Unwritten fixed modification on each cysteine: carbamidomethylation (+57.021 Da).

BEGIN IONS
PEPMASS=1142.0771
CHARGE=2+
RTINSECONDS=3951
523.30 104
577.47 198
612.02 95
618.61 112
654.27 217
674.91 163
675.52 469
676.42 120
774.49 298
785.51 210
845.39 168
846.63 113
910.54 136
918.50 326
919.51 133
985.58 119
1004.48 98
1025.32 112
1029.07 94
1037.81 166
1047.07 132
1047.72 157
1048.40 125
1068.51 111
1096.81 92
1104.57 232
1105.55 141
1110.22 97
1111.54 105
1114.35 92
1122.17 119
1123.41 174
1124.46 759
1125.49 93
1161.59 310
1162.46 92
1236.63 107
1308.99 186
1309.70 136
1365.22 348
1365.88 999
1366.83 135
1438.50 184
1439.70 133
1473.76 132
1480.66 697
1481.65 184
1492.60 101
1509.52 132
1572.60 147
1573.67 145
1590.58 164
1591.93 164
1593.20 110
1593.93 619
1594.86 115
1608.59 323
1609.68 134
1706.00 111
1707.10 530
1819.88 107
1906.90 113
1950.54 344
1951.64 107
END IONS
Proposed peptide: TSSTSIILDGFNW[+15.9949]AVNDIVSK, probability 0.90
Calculated monoisotopic mass: 2282.1430 Da | Precursor error: -1.5 ppm | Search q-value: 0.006 | Residues the ladder does not order: T1-S3, G10-F11, N16-K21
Ion assignments: y6 at 675.52; y7 at 774.49; y8 at 845.39; y9 at 1047.72; y10 at 1161.59; y12 at 1365.88; y13 at 1480.66; y14 at 1593.93; y15 at 1707.10; y16 2+ at 910.54; y17 at 1906.90; y18 2+ at 1004.48; b6 at 577.47; b9 at 918.50; b12 at 1236.63; b13 at 1438.50; b15 at 1608.59; b8-H2O at 785.51; b11-H2O at 1104.57; b14-NH3 at 1492.60; y16 or b17-H2O at 1819.88; y6 isotope at 676.42; b9 isotope at 919.51; b11-H2O isotope at 1105.55; y10 isotope at 1162.46; y12 isotope at 1366.83; b13 isotope at 1439.70; y13 isotope at 1481.65; y14 isotope at 1594.86; b15 isotope at 1609.68

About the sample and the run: The sample under study is from Verticillium longisporum. The study compares the secreted proteins (exoproteome) of the vascular plant pathogen Verticillium longisporum grown in different media, including non-plant media, pectin-rich simulated xylem medium and xylem sap extracted from Brassica napus. Pre-grown mycelium was shifted into each medium for four days, and supernatant proteins were analysed by gel-based label-free LC-MS/MS. Sample details: strain: Vl43; material: culture supernatant (exoproteome); medium: simulated xylem medium; time: 4 days in test medium after 4 days pre-culture. Digestion: trypsin. The spectra come from LTQ Orbitrap Velos, and fragmentation was by CID. Fragment m/z values are accurate only to about 0.5.